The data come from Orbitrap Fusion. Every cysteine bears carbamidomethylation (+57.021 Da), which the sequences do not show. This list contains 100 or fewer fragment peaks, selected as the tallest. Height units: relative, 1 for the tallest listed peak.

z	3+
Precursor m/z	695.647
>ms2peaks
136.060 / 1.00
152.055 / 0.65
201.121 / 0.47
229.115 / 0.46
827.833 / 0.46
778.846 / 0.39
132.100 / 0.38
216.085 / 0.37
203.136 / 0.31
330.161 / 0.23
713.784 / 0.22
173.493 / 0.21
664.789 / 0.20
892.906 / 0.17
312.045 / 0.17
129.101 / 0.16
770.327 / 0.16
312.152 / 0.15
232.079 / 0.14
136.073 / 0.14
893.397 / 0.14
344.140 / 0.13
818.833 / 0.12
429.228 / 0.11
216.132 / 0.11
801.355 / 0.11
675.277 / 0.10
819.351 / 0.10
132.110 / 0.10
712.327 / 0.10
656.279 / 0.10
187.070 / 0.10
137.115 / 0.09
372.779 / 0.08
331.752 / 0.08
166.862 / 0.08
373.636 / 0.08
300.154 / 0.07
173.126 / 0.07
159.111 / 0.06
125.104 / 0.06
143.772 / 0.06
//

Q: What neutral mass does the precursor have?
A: Multiplying (m/z − 1.00728) by 3 gives a neutral mass of 2083.919 Da.

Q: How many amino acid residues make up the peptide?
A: Number of residues: 18.

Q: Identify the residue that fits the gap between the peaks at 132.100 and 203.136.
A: The peaks are 71.036 apart, matching alanine (A) with residue mass 71.037.

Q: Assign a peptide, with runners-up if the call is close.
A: VETVKS[Phospho]DNKDDDIDIDAI
Confidence: fairly high, 95%

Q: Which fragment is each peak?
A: y1 at 132.100, internal-DA at 187.070, a2 at 201.121, y2 at 203.136, b2 at 229.115, y3-H2O at 300.154, b3-H2O at 312.152, b3 at 330.161, internal-DDI at 344.140, b4 at 429.228, b12-H3PO4++ at 664.789, b12++ at 713.784, b13++ at 770.327, b14-H3PO4++ at 778.846, b14-H2O++ at 818.833, b14++ at 827.833, b16-H3PO4++ at 892.906, b16-H3PO4++ M+1 at 893.397

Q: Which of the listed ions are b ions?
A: b2, b3, b4, b12, b13 and b14.

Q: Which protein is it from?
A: Eukaryotic translation initiation factor 5 (EIF5, P55010), residues 414 to 431.